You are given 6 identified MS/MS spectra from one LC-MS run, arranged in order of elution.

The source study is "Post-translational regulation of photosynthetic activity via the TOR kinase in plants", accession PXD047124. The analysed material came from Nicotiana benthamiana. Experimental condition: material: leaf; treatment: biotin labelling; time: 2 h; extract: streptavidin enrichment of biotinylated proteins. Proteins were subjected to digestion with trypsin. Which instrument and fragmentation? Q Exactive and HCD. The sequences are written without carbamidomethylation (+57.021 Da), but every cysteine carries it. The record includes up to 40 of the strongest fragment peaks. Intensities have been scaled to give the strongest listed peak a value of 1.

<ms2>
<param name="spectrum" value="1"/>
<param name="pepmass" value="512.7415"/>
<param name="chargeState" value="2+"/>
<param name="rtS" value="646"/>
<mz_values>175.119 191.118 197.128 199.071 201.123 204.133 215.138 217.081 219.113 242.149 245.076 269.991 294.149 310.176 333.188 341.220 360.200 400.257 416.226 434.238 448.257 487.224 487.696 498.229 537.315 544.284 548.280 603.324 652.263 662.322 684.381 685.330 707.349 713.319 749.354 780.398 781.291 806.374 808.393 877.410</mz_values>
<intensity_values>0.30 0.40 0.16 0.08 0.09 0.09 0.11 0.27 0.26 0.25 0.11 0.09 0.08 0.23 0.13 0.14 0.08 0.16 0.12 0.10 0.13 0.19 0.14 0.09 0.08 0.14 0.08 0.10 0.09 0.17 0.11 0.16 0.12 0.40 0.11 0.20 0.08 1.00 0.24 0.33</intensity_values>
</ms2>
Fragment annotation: 175.119 y1 | 191.118 a2 | 219.113 b2 | 333.188 y3 | 416.226 y4-H2O | 434.238 y4 | 548.280 y5 | 662.322 y6 | 749.354 y7 | 806.374 y8 | 877.410 y9
Suggested sequence: FAGSNNTASR - 90%
Modifications: none
Chemical formula: C41H65N15O16
Share of listed intensity explained: 42%
Bonds covered: 8 of 9
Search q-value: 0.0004
Protein match: Auxin transport protein BIG isoform X1 (LOC107802006, A0AC58T0U8)
Precursor neutral mass: 1023.468 Da
Residues whose order the peaks leave open: A8-S9

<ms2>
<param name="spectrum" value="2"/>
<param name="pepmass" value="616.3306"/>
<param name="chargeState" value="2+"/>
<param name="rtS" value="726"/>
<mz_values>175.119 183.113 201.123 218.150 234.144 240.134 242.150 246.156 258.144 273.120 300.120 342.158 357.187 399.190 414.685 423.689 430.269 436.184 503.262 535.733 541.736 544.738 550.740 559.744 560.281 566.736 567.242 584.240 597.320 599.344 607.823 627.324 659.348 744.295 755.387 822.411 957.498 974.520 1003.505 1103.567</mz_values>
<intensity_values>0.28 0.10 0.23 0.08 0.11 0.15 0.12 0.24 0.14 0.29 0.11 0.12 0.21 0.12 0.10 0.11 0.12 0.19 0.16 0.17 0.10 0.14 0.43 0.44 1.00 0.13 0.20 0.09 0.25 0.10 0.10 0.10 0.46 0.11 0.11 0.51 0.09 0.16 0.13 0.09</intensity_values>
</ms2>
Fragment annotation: 240.134 b2-H2O | 258.144 b2 | 607.823 precursor-NH3(2+) | 957.498 b8 | 974.520 y8 | 1103.567 y9
Suggested sequence: KETQLEVEQK - 90%
Modifications: none
Chemical formula: C52H90N14O20
Share of listed intensity explained: 9%
Bonds covered: 3 of 9
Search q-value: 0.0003
Precursor neutral mass: 1230.647 Da
Residues whose order the peaks leave open: T3-E8, Q9-K10

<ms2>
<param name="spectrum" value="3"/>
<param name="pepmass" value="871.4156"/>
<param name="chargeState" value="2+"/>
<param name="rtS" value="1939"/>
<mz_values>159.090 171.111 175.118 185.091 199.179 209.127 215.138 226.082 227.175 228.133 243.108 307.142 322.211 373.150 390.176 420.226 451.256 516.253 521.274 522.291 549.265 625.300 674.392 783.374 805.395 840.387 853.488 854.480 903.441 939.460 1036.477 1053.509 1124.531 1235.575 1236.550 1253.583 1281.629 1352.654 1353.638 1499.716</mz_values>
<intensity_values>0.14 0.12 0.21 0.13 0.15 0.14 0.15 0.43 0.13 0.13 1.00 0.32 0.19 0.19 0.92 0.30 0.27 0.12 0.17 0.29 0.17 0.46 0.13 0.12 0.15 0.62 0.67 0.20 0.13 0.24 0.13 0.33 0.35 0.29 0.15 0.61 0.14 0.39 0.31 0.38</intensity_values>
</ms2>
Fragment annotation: 215.138 internal TI | 226.082 b2-NH3 | 243.108 b2 | 307.142 y2 | 373.150 b3-NH3 | 390.176 b3 | 420.226 y3 | 521.274 y4 | 783.374 y6 | 805.395 y14-H2O(2+) | 840.387 y7 | 939.460 y8 | 1036.477 y9-NH3 | 1053.509 y9 | 1124.531 y10 | 1235.575 y11-H2O | 1236.550 y11-NH3 | 1253.583 y11 | 1352.654 y12 | 1499.716 y13
Suggested sequence: NQFVEANVGFDTICK - 99%
Modifications: only the fixed ones
Chemical formula: C76H116N20O25S
Share of listed intensity explained: 63%
Bonds covered: 11 of 14
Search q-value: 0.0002
Precursor neutral mass: 1740.817 Da
Residues whose order the peaks leave open: N1-Q2, F10-D11, C14-K15

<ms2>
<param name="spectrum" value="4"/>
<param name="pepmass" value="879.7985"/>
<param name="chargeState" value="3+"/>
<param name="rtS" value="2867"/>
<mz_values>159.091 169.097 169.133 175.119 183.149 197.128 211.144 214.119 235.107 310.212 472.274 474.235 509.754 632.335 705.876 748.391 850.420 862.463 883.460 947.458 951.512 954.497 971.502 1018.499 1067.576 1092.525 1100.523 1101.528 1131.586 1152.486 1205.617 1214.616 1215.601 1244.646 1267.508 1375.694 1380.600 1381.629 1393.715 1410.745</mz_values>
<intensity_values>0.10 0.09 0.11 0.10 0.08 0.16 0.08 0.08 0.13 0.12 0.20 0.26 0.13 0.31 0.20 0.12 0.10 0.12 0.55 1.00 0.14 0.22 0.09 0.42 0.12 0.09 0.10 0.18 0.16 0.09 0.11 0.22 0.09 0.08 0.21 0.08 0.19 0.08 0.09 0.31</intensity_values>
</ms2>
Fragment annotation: 169.097 internal AP | 175.119 y1 | 472.274 b5 | 474.235 y9(2+) | 509.754 y10(2+) | 632.335 y6 | 850.420 y8 | 883.460 y9-CH4SO | 947.458 y9 | 954.497 y10-CH4SO | 1018.499 y10 | 1067.576 y11-CH4SO | 1131.586 y11 | 1244.646 y12 | 1375.694 b14-H2O | 1393.715 b14
Suggested sequence: STLGLSYGLTLSEALIAPAM(+15.99)PSTTAR - 90%
Modifications: oxidation on M20
Chemical formula: C115H193N29O39S
Share of listed intensity explained: 55%
Bonds covered: 8 of 25
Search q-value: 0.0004
Precursor neutral mass: 2636.374 Da
Residues whose order the peaks leave open: S1-L5, S6-A14, A19-M20, P21-A25
Further peaks fit a co-eluting peptide: VNPGNAPLVVGQLLDDECPEDFIK, 3+, precursor 880.44. Ions: 214.119 b2 | 748.391 y6 | 1152.486 y9 | 1267.508 y10 | 1380.600 y11

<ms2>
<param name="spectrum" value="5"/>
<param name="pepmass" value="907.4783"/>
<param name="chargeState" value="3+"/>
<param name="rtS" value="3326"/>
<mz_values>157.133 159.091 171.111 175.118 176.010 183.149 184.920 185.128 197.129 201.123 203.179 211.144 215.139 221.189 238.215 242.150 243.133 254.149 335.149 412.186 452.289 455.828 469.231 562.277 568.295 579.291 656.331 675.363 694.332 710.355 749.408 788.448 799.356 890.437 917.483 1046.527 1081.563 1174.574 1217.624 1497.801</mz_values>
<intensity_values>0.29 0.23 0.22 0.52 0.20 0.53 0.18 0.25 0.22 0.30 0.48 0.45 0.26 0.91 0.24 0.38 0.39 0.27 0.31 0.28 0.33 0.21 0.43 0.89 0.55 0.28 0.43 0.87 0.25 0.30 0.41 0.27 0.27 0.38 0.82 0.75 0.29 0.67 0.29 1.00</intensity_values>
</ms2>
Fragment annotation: 171.111 internal LG | 175.118 y1 | 183.149 internal LP-CO | 197.129 internal VP | 211.144 internal LP | 215.139 internal EL-CO | 242.150 internal LQ | 243.133 internal EL | 335.149 y2 | 452.289 internal PLLQ | 469.231 internal PIEE | 562.277 y4 | 568.295 internal PIEEV | 579.291 y9-NH3(2+) | 656.331 b7 | 675.363 y5 | 749.408 y12(2+) | 788.448 y6 | 917.483 y7 | 1046.527 y8 | 1174.574 y9 | 1497.801 y12
Suggested sequence: GDLGAELPIEEVPLLQEEIINICR - 90%
Modifications: only the fixed ones
Chemical formula: C119H198N30O40S
Share of listed intensity explained: 66%
Bonds covered: 10 of 23
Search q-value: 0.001
Precursor neutral mass: 2719.413 Da
Residues whose order the peaks leave open: G1-L7, P8-V12, P13-L15, N21-I22

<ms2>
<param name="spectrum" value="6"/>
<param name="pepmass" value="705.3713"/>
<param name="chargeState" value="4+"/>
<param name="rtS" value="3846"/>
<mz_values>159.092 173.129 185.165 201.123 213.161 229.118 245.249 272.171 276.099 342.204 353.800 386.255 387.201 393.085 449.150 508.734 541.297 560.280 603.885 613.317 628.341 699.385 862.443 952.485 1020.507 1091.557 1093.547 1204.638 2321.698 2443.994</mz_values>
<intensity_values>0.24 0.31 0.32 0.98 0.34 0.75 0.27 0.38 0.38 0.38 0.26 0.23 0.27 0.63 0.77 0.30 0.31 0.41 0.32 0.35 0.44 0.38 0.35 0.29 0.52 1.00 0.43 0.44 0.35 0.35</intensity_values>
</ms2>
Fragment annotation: 185.165 internal IV-CO | 201.123 a2 | 213.161 internal IV | 229.118 b2 | 272.171 y2 | 342.204 b3 | 541.297 b5 | 628.341 y5 | 699.385 y6 | 862.443 y7 | 1020.507 y9 | 1091.557 y10 | 1204.638 y11
Suggested sequence: DIIAQIVSASIAGDM(+15.99)ILASAYANELPR - 90%
Modifications: oxidation on M15
Chemical formula: C123H204N32O41S
Share of listed intensity explained: 52%
Bonds covered: 10 of 26
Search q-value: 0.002
Precursor neutral mass: 2817.456 Da
Residues whose order the peaks leave open: D1-I2, A4-Q5, I6-I16, S19-A20, N23-L25, P26-R27